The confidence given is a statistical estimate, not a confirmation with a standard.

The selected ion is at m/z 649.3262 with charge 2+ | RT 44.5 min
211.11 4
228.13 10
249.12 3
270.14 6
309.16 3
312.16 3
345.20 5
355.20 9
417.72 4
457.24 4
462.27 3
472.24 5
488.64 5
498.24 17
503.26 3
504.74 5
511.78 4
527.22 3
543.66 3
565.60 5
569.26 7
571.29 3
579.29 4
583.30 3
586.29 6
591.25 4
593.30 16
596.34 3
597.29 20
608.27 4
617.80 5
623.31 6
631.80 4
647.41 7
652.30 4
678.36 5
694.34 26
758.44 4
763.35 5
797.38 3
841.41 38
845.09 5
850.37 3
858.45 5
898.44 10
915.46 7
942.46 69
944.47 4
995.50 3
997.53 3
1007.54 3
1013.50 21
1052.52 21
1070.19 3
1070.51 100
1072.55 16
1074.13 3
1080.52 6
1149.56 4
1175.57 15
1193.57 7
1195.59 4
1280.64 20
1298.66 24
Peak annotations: {"593.30": "y5", "694.34": "y6 +T", "841.41": "y7 +F", "942.46": "y8 +T", "1013.50": "y9 +A", "1070.51": "y10 +G", "228.13": "b2 +NL", "457.24": "b5 +GAT", "355.20": "y3-H2O", "995.50": "y9-H2O", "498.24": "y9-H2O^2", "1052.52": "y10-H2O", "583.30": "y11-H2O^2", "211.11": "b2-NH3", "586.29": "b6-H2O", "249.12": "int TF"}
Likeliest peptide: NLGATFTYGTPR
Chance of being right: 99%
PTMs: none
Error: -6.5 ppm
Cleavages seen: 6 of 11
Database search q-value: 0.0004

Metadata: The protease here was trypsin. The instrument in this experiment was timsTOF Pro.